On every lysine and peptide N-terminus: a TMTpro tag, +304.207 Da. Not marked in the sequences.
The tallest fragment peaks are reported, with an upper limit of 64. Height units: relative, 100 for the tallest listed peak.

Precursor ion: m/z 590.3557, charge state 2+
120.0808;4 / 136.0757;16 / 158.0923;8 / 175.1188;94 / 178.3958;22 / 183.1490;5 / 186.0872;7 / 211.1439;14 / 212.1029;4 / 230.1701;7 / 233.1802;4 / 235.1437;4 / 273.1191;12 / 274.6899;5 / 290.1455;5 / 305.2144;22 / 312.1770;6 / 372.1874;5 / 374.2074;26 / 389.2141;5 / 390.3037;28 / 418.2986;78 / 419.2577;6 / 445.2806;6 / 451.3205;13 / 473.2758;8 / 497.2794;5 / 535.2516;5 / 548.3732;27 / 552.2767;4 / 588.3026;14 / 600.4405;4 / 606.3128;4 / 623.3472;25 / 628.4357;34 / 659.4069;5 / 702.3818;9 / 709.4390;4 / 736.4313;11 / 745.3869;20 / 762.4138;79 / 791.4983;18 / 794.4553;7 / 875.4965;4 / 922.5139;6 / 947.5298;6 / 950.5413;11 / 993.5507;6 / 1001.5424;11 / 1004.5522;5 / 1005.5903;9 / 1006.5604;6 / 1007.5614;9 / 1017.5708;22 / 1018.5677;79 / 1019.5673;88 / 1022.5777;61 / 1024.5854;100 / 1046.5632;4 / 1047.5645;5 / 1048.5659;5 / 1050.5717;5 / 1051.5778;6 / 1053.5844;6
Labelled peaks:
y1 175.1188
y2 290.1455
y3 389.2141
y4 552.2767
y6 762.4138
b1 418.2986
b3 628.4357
b4 791.4983
b6 1005.5903
y1-NH3 158.0923
y2-NH3 273.1191
y3-NH3 372.1874
y4-NH3 535.2516
y6-NH3 745.3869
a1 390.3037
a3 600.4405
internal PLY 374.2074
internal PLYV 473.2758
internal PLYVD 588.3026
Imm-Y 136.0757
whole tag 305.2144
Putative peptide: IPLYVDR (99%)
Chemical formula: C49[13C]7H91N11[15N]2O14
Monoisotopic mass: 1178.6984 Da
Precursor mass error: -1.3 ppm
Taxon: Saccharomyces cerevisiae

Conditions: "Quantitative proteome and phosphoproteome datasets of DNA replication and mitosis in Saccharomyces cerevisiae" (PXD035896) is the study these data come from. Organism: Saccharomyces cerevisiae. The study profiles proteome and phosphoproteome changes during S-phase progression and mitotic arrest in budding yeast. Triplicate cultures were synchronized in G1 with alpha factor and released into fresh medium (harvested at 30 and 40 min, early and late S-phase) or into nocodazole (harvested at 90 min, mitotic arrest). Samples were multiplexed with TMT isobaric tags. Experimental condition: strain: W303; material: cells; genotype: wild type; medium: YEPD (yeast extract, peptone, glucose); method: TMT isobaric labelling. enzyme=trypsin. Ions fragmented via HCD.